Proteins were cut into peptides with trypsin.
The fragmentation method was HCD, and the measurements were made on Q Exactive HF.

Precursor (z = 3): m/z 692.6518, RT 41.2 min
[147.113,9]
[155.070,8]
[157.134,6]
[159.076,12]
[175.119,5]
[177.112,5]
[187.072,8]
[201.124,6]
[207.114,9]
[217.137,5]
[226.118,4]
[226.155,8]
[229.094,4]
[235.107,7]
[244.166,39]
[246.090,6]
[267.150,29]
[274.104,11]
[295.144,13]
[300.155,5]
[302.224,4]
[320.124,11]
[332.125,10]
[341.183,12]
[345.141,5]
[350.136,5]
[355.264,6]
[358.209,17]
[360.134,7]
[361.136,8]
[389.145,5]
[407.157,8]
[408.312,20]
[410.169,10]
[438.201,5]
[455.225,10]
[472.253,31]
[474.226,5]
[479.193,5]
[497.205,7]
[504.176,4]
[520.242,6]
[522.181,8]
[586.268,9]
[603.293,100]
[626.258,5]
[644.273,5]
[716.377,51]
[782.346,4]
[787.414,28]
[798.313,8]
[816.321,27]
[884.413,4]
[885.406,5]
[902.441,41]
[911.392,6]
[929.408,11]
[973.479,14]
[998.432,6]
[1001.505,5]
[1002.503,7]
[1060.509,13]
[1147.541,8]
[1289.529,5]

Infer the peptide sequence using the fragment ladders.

The precursor, m/z 692.6518 with charge state 3+, has neutral mass 2074.934 Da.

With water plus a proton (19.018) as the starting point, the y ladder from the C-terminus reads:
y1 147.113: +128.095 = K
y2 244.166: +97.053 = P
y3 358.209: +114.043 = N
y4 472.253: +114.044 = N
y5 603.293: +131.040 = M
y6 716.377: +113.084 = L/I
y7 787.414: +71.037 = A
y8 902.441: +115.027 = D
y9 973.479: +71.038 = A
y10 1060.509: +87.030 = S
y11 1147.541: +87.032 = S
The gap from the last y ion to the whole peptide (MH+) is 928.40, which corresponds to a gap, left open

Take a proton (1.007) as the start and read the b series from the N-terminus:
b2 295.144: +294.137 = perhaps F + F
b3 410.169: +115.025 = D
b4 497.205: +87.036 = S
b5 644.273: +147.068 = F
b7 816.321: +172.048 = a gap consistent with D + G
b8 929.408: +113.087 = L/I
b 1289.529: +360.121 = a gap, left open

The steps fix [294.137 Da]DSF[172.048 Da]LSSADALMNNPK, where a mass stands for residues that they leave open. Mass does not tell L from I, so L stands for either.

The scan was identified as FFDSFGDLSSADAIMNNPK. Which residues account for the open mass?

The gap of 294.137 is FF, calculated 294.137.
The gap of 172.048 is GD, calculated 172.048.
Whole peptide: calculated 2074.931 Da, measured 2074.934.

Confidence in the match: 99%
Ion assignments:
147.113 y1
244.166 y2
358.209 y3
472.253 y4
603.293 y5
716.377 y6
787.414 y7
902.441 y8
973.479 y9
1060.509 y10
1147.541 y11
295.144 b2
410.169 b3
497.205 b4
644.273 b5
816.321 b7
929.408 b8
1289.529 b12
226.155 y2-H2O
341.183 y3-NH3
455.225 y4-NH3
586.268 y5-NH3
479.193 b4-H2O
626.258 b5-H2O
798.313 b7-H2O
911.392 b8-H2O
998.432 b9-H2O
267.150 a2
159.076 internal SA
187.072 internal AD
201.124 internal LS
207.114 internal SF-CO
229.094 internal NN
235.107 internal SF
246.090 internal MN
274.104 internal SAD
300.155 internal DAI
320.124 internal FGD
332.125 internal FDS-H2O
345.141 internal SADA
350.136 internal FDS
360.134 internal MNN
361.136 internal SSAD
407.157 internal DSFG